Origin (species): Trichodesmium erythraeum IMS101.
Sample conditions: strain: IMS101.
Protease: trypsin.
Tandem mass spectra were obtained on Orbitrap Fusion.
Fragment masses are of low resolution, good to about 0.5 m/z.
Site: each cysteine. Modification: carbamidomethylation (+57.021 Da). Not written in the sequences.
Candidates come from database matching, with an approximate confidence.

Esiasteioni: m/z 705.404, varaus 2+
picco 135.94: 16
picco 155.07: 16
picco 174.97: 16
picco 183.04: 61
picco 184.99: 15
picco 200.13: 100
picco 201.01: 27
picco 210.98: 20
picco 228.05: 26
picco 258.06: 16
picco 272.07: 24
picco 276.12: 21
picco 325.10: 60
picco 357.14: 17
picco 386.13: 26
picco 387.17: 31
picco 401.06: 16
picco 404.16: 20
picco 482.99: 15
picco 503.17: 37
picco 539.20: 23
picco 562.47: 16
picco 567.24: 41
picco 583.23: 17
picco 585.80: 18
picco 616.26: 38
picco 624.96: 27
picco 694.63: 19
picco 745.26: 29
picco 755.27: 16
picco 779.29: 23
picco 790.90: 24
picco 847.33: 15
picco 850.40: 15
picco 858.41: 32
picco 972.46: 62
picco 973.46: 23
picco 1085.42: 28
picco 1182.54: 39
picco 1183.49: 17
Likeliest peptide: NLPLNLEIVQEK, 99%
Chemical formula: C63H108N16O20
Monoisotopic mass: 1408.7926 Da
Bonds covered: 9 of 11
Taxon: Trichodesmium erythraeum
Observed mass: 1408.793 Da
Ions assigned: a2 = 200.13, y8 = 972.46, b3 = 325.10, y10 = 1182.54, y5 = 616.26, y4 = 503.17, y7 = 858.41, y6 = 745.26, y9 = 1085.42, y3-H2O = 386.13, b2 = 228.05, y8+i = 973.46, y2 = 276.12, y3 = 404.16, b2-NH3 = 210.98, y10+i = 1183.49, y2-H2O = 258.06